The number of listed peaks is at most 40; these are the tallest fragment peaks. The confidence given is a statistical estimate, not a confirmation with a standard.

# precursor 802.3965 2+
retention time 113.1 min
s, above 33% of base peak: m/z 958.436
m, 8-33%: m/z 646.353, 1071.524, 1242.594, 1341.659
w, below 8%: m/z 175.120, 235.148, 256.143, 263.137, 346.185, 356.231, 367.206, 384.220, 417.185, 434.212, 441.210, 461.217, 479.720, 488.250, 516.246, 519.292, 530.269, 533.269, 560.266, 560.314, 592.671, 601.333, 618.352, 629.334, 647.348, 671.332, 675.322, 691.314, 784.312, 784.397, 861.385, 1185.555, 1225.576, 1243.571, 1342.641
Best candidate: VYVGNLPWDVDNGR, 99%
Bond coverage: 9 of 13
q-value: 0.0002
Neutral mass: 1602.778 Da
Fragment matches: 175.120 y1; 235.148 a2; 263.137 b2; 346.185 y3; 461.217 y4; 479.720 y8 2+; 516.246 b5-NH3; 533.269 b5; 629.334 b6-NH3; 646.353 b6; 671.332 y12 2+; 861.385 y7; 958.436 y8; 1071.524 y9; 1185.555 y10; 1225.576 y11-NH3; 1242.594 y11; 1341.659 y12

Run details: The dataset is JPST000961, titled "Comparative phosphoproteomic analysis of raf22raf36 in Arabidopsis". Derived from Arabidopsis thaliana. Phosphopeptide-enriched protein digests from Arabidopsis plants analysed by LC-MS/MS on a TripleTOF 5600. The protein sample was treated with trypsin for digestion. The peptides were measured on TripleTOF 5600.